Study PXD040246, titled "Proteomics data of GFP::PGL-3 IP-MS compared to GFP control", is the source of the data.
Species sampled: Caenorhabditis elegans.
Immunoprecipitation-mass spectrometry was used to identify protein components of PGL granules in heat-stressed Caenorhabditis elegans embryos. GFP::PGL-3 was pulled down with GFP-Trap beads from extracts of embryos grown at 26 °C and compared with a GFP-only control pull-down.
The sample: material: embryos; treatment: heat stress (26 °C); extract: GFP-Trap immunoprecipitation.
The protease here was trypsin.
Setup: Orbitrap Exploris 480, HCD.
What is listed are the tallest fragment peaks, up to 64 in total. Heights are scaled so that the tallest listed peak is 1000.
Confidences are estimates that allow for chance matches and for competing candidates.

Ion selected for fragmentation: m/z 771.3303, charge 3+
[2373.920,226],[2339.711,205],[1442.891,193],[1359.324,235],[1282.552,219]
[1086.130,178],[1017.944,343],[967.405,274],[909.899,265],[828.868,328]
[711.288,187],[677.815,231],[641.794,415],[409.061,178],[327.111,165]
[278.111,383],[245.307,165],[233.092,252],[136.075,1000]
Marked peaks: 1282.552 (y10), 641.794 (y10^2), 909.899 (y15^2), 967.405 (y16^2 +D), 1017.944 (y17^2 +T), 278.111 (b2 +YN), 136.075 (immonium Y)
Top candidate: YNTDYSNTAPNEKEM[Oxidation]EAYR - about even, 60%
Neutral mass: 2310.969 Da